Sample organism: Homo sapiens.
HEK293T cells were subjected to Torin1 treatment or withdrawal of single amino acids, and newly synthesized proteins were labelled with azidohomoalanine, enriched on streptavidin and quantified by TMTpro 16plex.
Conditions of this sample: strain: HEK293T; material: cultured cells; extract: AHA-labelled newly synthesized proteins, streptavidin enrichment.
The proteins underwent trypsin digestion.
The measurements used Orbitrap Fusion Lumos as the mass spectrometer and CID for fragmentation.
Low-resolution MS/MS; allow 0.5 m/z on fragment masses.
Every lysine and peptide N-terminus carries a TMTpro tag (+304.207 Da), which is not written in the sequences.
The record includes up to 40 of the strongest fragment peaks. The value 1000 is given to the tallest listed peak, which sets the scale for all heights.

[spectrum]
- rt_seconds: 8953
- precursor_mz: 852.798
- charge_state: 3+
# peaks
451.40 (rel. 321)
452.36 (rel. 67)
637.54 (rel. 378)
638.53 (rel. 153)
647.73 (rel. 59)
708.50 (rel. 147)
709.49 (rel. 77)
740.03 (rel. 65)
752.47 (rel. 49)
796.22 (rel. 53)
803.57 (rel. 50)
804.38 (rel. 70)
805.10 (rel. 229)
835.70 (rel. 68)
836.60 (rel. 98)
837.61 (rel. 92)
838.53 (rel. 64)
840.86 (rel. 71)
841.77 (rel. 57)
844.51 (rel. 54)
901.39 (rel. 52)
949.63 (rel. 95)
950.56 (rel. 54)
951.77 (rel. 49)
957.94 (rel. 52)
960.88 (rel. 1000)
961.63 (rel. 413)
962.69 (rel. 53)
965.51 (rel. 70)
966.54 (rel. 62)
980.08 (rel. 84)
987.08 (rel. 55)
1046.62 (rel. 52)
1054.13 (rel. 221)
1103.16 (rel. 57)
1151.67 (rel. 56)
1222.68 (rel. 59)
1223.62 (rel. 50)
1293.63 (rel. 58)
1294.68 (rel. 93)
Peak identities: 451.40 [y1 +K], 637.54 [y2 +W], 708.50 [y3 +A], 836.60 [y4 +Q], 949.63 [y5 +L], 965.51 [b6], 1151.67 [b7 +W], 1222.68 [b8 +A], 1293.63 [b9 +A], 740.03 [b11²⁺ +GQ], 804.38 [b12²⁺ +E], 960.88 [b15²⁺ +LQA], 452.36 [y1 iso1], 638.53 [y2 iso1], 709.49 [y3 iso1], 950.56 [y5 iso1], 1223.62 [b8 iso1]
Proposed peptide: TMLDSLWAAGQELQAWK
Probability correct: 99%
Other possibilities: none close
Molecular formula: C104[13C]14H184N24[15N]4O32S | Intensity explained: 57% | Backbone bonds with an ion: 10 of 16 | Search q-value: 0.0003 | Protein: Triokinase/FMN cyclase (TKFC, Q3LXA3) | Organism: Homo sapiens | Precursor neutral mass: 2555.372 Da | Stretches of unproven order: T1-L6, G10-Q11